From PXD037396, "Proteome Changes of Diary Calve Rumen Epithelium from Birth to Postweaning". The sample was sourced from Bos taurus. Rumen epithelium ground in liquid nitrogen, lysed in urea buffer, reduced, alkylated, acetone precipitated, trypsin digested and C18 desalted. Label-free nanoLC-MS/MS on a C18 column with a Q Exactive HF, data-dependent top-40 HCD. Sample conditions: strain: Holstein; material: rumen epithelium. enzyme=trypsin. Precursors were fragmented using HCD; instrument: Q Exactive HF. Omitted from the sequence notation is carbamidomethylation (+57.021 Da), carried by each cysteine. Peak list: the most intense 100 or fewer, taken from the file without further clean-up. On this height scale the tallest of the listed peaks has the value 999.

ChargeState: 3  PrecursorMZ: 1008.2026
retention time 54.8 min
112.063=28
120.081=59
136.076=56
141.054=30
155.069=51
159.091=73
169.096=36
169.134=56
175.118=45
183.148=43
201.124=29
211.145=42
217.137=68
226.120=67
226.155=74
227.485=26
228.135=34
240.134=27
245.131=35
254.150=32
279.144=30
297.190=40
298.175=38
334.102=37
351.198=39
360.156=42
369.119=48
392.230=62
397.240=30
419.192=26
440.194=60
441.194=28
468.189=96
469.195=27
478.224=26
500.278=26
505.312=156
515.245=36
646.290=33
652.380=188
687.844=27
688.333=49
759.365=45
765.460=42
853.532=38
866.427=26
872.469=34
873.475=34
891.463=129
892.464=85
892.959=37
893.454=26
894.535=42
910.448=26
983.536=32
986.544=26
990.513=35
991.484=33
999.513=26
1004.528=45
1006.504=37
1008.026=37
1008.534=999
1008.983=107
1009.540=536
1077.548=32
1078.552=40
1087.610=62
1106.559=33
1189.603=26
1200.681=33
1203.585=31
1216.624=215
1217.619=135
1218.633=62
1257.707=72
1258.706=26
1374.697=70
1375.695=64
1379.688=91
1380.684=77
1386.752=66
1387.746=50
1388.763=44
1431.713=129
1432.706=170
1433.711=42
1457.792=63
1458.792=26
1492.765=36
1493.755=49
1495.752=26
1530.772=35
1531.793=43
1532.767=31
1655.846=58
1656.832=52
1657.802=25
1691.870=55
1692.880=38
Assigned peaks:
y3 +FGK 351.198
y8 891.463
y9 +I 1004.528
y11 +PD 1216.624
y12 +Y 1379.688
y13 +L 1492.765
y14 +Y 1655.846
b2 +IM 245.131
b3 +D 360.156
b6 +ATN 646.290
b7 +I 759.365
b8 +L 872.469
y9-H2O 986.544
a2 217.137
int. SPL 298.175
int. PKEDAF 688.333
imm F 120.081
imm Y 136.076
b8 13C 873.475
y8 13C 892.464
y11 13C 1217.619
y12 13C 1380.684
y13 13C 1493.755
Top hit: IMDATNILVSPLVYLYPDIPKEDAFGK
Probability: 0.99
Mods: none; Elemental formula: C141H220N30O41S; Error: +2.9 ppm; Explained intensity: 22%; Bond coverage: 12 of 26; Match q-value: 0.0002; Taxon: Bos taurus; Residues the ladder does not order: I1-M2, A4-N6, V9-V13, P17-D18, P20-A24, F25-K27